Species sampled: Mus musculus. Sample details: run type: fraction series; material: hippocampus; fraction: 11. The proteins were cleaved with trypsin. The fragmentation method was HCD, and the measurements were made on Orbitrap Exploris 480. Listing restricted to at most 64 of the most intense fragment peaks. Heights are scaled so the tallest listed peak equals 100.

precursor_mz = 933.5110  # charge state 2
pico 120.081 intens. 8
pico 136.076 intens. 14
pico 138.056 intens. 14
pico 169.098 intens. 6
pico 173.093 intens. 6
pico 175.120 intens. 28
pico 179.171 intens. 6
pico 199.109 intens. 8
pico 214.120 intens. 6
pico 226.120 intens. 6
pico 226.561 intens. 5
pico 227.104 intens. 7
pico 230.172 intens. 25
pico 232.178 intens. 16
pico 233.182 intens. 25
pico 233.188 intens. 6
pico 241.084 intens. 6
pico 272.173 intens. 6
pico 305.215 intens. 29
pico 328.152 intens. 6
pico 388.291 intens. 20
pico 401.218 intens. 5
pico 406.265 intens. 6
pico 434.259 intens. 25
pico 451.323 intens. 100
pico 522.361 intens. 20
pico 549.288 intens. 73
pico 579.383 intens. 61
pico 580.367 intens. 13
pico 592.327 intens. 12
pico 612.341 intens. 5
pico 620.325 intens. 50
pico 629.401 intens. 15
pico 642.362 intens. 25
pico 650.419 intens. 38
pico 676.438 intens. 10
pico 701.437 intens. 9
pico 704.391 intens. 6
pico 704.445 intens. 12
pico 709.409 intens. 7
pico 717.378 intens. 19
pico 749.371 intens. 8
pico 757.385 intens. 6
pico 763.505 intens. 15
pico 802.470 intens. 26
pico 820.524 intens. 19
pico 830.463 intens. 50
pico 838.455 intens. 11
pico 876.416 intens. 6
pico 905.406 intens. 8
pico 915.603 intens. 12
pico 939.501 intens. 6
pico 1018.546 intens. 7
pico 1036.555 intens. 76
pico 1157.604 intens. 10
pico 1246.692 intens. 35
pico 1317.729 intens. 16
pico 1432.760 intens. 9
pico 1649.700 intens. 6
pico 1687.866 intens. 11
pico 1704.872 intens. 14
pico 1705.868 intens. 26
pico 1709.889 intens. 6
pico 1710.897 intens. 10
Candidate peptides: {"[TMTpro]-EDAPLPTEEEK[TMTpro]": "firm, 99%"}
Mods: a TMTpro tag on the N-terminus and a TMTpro tag on K11; Elemental formula: C69[13C]14H134N14[15N]4O29; Calculated monoisotopic mass: 1864.9915 Da; Mass error: +8.5 ppm; Explained intensity: 52%; Bonds covered: 10 of 10; Source protein: Rap guanine nucleotide exchange factor 4 (Rapgef4, Q9EQZ6); Location: 295-305; Organism: Mus musculus; Measured neutral mass: 1865.007 Da
Assigned peaks:
pico 120.081 intens. 8 [?]
pico 136.076 intens. 14 [?]
pico 138.056 intens. 14 [?]
pico 169.098 intens. 6 [internal-AP]
pico 173.093 intens. 6 [?]
pico 175.120 intens. 28 [?]
pico 179.171 intens. 6 [?]
pico 199.109 intens. 8 [internal-PT]
pico 214.120 intens. 6 [?]
pico 226.120 intens. 6 [?]
pico 226.561 intens. 5 [?]
pico 227.104 intens. 7 [?]
pico 230.172 intens. 25 [?]
pico 232.178 intens. 16 [?]
pico 233.182 intens. 25 [?]
pico 233.188 intens. 6 [?]
pico 241.084 intens. 6 [?]
pico 272.173 intens. 6 [?]
pico 305.215 intens. 29 [whole tag]
pico 328.152 intens. 6 [internal-PTE]
pico 388.291 intens. 20 [?]
pico 401.218 intens. 5 [?]
pico 406.265 intens. 6 [a1]
pico 434.259 intens. 25 [b1]
pico 451.323 intens. 100 [y1]
pico 522.361 intens. 20 [?]
pico 549.288 intens. 73 [b2]
pico 579.383 intens. 61 [?]
pico 580.367 intens. 13 [y2]
pico 592.327 intens. 12 [a3]
pico 612.341 intens. 5 [?]
pico 620.325 intens. 50 [b3]
pico 629.401 intens. 15 [?]
pico 642.362 intens. 25 [?]
pico 650.419 intens. 38 [?]
pico 676.438 intens. 10 [?]
pico 701.437 intens. 9 [?]
pico 704.391 intens. 6 [?]
pico 704.445 intens. 12 [?]
pico 709.409 intens. 7 [y3]
pico 717.378 intens. 19 [b4]
pico 749.371 intens. 8 [?]
pico 757.385 intens. 6 [?]
pico 763.505 intens. 15 [?]
pico 802.470 intens. 26 [a5]
pico 820.524 intens. 19 [?]
pico 830.463 intens. 50 [b5]
pico 838.455 intens. 11 [y4]
pico 876.416 intens. 6 [?]
pico 905.406 intens. 8 [?]
pico 915.603 intens. 12 [?]
pico 939.501 intens. 6 [y5]
pico 1018.546 intens. 7 [y6-H2O]
pico 1036.555 intens. 76 [y6]
pico 1157.604 intens. 10 [b8]
pico 1246.692 intens. 35 [y8]
pico 1317.729 intens. 16 [y9]
pico 1432.760 intens. 9 [y10]
pico 1649.700 intens. 6 [?]
pico 1687.866 intens. 11 [?]
pico 1704.872 intens. 14 [?]
pico 1705.868 intens. 26 [?]
pico 1709.889 intens. 6 [?]
pico 1710.897 intens. 10 [?]